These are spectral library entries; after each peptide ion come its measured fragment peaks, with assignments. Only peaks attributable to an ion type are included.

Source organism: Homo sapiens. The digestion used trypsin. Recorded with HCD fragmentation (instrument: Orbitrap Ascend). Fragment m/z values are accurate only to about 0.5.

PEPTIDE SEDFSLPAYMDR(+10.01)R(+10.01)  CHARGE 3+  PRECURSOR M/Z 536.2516
136.02  5.3 = Y immonium
185.13  13.4 = y1
189.05  35.1 = a2
199.08  5.8 = b2-H2O
217.10  27.8 = b2
314.08  5.7 = b3-H2O
332.09  28.9 = b3
351.20  23.7 = y2
415.05  60.5 = b8-H2O^2
455.76  13.1 = y7-H2O^2
464.69  56.0 = y7^2
521.21  15.1 = y8^2
564.65  50.1 = y9^2
638.35  82.4 = y10^2
686.94  11.1 = y11-H2O^2
695.83  100.0 = y11^2
742.40  4.6 = y5-H2O
928.49  12.7 = y7
ID confidence: 99%

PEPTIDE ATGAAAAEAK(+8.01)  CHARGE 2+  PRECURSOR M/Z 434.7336
137.13  56.8 = y1-H2O
145.03  41.8 = a2
155.01  43.2 = y1 or b2-H2O
173.09  29.8 = b2
212.08  46.6 = b3-H2O
226.10  39.0 = y2
301.11  22.0 = b4
337.15  19.6 = y3-H2O
355.12  32.5 = y3
443.23  15.3 = b6
497.32  62.0 = y5
568.32  73.3 = y6
639.29  36.7 = y7
696.45  100.0 = y8
ID confidence: 99%

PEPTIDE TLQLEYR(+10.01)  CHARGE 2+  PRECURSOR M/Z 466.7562
136.08  5.1 = Y immonium
167.12  4.8 = y1-H2O
185.10  11.1 = y1
187.16  88.8 = a2
197.12  5.8 = b2-H2O
215.13  10.4 = b2
330.17  6.5 = y2-H2O
348.19  27.8 = y2
350.65  20.7 = y5-H2O^2
459.25  5.2 = y3-H2O
477.21  19.1 = y3
590.36  48.1 = y4
591.40  1.6 = y4+i
718.49  100.0 = y5
719.66  2.7 = y5+i
831.49  6.9 = y6
ID confidence: 99%